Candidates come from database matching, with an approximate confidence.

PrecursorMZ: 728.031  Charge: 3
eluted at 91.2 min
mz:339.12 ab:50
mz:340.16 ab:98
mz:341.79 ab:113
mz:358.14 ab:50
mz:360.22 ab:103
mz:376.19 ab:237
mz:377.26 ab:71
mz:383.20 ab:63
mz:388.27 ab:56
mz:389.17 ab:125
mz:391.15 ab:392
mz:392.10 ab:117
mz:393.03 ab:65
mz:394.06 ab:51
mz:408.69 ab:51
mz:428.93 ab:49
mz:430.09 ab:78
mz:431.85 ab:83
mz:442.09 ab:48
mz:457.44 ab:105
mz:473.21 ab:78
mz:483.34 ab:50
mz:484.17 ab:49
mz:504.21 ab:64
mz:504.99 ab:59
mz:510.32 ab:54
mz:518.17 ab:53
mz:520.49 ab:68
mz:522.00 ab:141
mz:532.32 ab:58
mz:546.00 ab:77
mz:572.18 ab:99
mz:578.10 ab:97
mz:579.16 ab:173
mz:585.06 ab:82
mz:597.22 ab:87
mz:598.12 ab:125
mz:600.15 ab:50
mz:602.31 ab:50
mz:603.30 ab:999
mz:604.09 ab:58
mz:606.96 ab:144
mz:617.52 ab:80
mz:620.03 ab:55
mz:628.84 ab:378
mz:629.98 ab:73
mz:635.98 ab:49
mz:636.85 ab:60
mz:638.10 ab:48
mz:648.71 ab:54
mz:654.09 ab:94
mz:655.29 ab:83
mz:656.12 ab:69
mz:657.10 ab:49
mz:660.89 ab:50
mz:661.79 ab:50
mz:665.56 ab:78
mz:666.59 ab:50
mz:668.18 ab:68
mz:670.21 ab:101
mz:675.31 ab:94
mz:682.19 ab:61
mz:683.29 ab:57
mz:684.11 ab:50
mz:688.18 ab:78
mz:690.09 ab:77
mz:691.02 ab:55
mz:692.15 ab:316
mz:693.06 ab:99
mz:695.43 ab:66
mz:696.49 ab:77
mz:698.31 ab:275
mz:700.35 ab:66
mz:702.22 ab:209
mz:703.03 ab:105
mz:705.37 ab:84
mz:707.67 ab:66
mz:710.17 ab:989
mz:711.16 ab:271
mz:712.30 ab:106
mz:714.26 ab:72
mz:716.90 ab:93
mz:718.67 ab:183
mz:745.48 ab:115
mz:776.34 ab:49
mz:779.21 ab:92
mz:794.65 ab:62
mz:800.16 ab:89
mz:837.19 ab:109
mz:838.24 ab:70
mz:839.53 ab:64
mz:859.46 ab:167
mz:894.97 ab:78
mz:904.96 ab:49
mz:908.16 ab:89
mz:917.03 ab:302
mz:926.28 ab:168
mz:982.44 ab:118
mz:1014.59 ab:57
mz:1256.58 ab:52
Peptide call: [+229.1629]-AASIDLLEDVFSNLDMEA
Reliability: fairly confident, 90%
Theoretical neutral mass: 2181.0714 Da | Intensity explained: 18% | Bond coverage: 8 of 17 | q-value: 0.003 | Source protein: DENN domain-containing protein 1A (DENND1A, Q8TEH3) | Cleavage: one end was not made by the enzyme | Order taken from the database: A1-I4, D5-V10, E17-A18
Fragment annotation:
mz,ion
628.84,b10++
692.15,y6
917.03,b15++
926.28,y8
859.46,b14++
982.44,b16++
572.18,b4
693.06,y6 isotope
578.10,y5
675.31,y6-NH3
779.21,y7
908.16,b15-H2O++
1256.58,b10

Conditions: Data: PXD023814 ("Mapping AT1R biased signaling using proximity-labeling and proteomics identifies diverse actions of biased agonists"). In terms of species, the sample is from Homo sapiens. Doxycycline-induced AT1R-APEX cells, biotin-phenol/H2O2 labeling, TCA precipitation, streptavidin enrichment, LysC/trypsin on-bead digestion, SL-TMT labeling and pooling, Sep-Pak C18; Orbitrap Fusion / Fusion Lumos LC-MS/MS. Recorded for this sample: material: cells (streptavidin-enriched proximity-labeled proteins); genotype: doxycycline-inducible AT1R-APEX overexpression; extract: biotin-streptavidin enrichment; method: TMT multiplexed labeling, Orbitrap. Peptides were produced with trypsin as the protease. Fragmentation method: CID. Fragments were measured at unit resolution, so match them within 0.5 m/z.